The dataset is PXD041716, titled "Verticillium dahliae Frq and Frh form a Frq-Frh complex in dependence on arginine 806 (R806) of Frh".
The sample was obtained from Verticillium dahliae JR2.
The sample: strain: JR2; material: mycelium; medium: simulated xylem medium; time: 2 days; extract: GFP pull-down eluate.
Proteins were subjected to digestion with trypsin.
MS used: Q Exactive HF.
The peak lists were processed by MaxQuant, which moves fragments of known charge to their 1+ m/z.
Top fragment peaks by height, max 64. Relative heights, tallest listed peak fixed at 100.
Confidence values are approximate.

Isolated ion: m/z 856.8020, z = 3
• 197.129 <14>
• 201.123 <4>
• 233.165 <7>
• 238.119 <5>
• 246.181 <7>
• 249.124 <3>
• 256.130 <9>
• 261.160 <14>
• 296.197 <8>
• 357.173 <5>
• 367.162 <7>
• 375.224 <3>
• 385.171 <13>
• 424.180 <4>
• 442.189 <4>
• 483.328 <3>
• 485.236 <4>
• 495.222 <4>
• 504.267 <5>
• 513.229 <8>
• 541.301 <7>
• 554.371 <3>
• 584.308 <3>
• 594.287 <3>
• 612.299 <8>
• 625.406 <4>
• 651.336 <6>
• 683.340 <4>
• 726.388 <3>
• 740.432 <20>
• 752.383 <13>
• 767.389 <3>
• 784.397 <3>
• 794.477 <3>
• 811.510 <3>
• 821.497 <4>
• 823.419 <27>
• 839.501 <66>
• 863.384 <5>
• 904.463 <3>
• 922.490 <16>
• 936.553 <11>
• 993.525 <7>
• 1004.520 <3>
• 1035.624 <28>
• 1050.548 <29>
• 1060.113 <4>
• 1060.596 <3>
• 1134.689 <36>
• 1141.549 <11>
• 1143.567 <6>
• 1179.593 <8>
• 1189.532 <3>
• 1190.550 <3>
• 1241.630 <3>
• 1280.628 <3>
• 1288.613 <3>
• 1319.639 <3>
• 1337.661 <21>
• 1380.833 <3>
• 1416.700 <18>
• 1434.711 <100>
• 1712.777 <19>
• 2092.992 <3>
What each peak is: y2+ +VK = 246.181 | y3+ +E = 375.224 | y4+ +E = 504.267 | y5+ +F = 651.336 | y6+ +T = 752.383 | y7+ +A = 823.419 | y8+ +V = 922.490 | y9+ +A = 993.525 | y10+ +G = 1050.548 | y11+ +E = 1179.593 | y12+ +T = 1280.628 | y13+ +G = 1337.661 | y14+ +P = 1434.711 | y15++ +V = 767.389 | b4+ = 483.328 | b5+ +A = 554.371 | b6+ +A = 625.406 | b7+ +D = 740.432 | b8+ +V = 839.501 | b9+ +P = 936.553 | b10+ +V = 1035.624 | b11+ +V = 1134.689 | y13-H2O+ = 1319.639 | y14-H2O+ = 1416.700 | b4-H2O++ = 233.165 | b8-H2O+ = 821.497 | a8+ = 811.510 | internal-VP = 197.129 | internal-PGT-H2O = 238.119 | internal-TF = 249.124 | internal-PGT = 256.130 | internal-VPV = 296.197 | internal-PGTE = 385.171 | internal-PGTEGA = 513.229
Putative peptide: (cam)-KLAIAADVPVVPGTEGAVATFEEVK
Est. probability: 0.55
Other possibilities: K(cam)LAIAADVPVVPGTEGAVATFEEVK (confidence 0.05)
The doubt is over which residue is modified.
Measured neutral mass: 2567.384 Da